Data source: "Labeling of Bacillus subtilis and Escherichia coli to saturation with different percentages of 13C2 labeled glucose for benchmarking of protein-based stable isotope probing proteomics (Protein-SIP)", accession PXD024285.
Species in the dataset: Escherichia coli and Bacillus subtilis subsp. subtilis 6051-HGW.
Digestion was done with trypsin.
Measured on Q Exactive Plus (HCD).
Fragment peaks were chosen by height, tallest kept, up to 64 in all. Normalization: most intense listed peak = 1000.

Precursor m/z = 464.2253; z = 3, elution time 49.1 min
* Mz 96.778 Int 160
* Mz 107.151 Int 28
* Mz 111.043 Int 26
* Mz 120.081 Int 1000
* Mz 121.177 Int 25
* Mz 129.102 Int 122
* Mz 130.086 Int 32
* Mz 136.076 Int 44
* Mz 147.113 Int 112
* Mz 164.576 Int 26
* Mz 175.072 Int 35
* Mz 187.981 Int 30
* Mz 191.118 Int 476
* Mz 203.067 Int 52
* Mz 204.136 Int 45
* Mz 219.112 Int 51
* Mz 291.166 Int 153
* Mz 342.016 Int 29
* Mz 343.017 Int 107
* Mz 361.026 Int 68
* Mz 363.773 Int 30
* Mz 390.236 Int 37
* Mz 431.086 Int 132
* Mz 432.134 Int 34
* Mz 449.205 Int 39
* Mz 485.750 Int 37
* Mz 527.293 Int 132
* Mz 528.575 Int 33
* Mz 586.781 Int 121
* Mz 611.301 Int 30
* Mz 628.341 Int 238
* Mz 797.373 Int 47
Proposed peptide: AFSDDNITHVSGK
Estimated probability: 99%
Lower-ranked matches: n/a
Elemental formula: C59H91N17O22
Theoretical neutral mass: 1389.6525 Da
Matched intensity: 76%
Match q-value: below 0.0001
Taxon: Bacillus subtilis
Measured neutral mass: 1389.654 Da
Fragment ions: {"147.113": "y1", "204.136": "y2", "291.166": "y3", "390.236": "y4", "527.293": "y5", "628.341": "y6", "485.750": "y9^2", "586.781": "y11^2", "219.112": "b2", "129.102": "y1-18", "130.086": "y1-17", "191.118": "a2", "175.072": "SD-28 internal", "203.067": "SD internal", "432.134": "SDDN internal", "120.081": "immonium F"}